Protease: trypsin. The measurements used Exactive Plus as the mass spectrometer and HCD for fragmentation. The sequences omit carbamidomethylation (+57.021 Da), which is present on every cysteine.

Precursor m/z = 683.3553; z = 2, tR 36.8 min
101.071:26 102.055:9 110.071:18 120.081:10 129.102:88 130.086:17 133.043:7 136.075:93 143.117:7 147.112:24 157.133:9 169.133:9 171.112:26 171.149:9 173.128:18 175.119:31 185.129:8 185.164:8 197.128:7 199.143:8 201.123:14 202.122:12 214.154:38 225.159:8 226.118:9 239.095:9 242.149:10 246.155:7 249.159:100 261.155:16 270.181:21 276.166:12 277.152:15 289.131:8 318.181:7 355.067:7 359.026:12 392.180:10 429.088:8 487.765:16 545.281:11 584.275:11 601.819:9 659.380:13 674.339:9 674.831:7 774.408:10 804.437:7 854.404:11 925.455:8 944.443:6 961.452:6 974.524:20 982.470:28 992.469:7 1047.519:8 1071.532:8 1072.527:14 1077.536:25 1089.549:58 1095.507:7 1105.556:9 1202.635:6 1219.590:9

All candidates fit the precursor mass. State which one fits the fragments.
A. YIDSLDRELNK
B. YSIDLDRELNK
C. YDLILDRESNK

Choose A, YIDSLDRELNK. b and y ion matches: 15 for A, 9 for B and 9 for C.

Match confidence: 99%
Assigned peaks: 102.055 is immonium E, 129.102 is y1-H2O, 130.086 is y1-NH3, 136.075 is immonium Y, 147.112 is y1, 173.128 is int(SL-CO), 201.123 is int(SL), 249.159 is a2, 261.155 is y2, 277.152 is b2, 392.180 is b3, 487.765 is y8++, 545.281 is y9++, 601.819 is y10++, 659.380 is y5, 774.408 is y6, 974.524 is y8, 992.469 is b8, 1071.532 is y9-H2O, 1072.527 is y9-NH3, 1089.549 is y9, 1105.556 is b9, 1202.635 is y10, 1219.590 is b10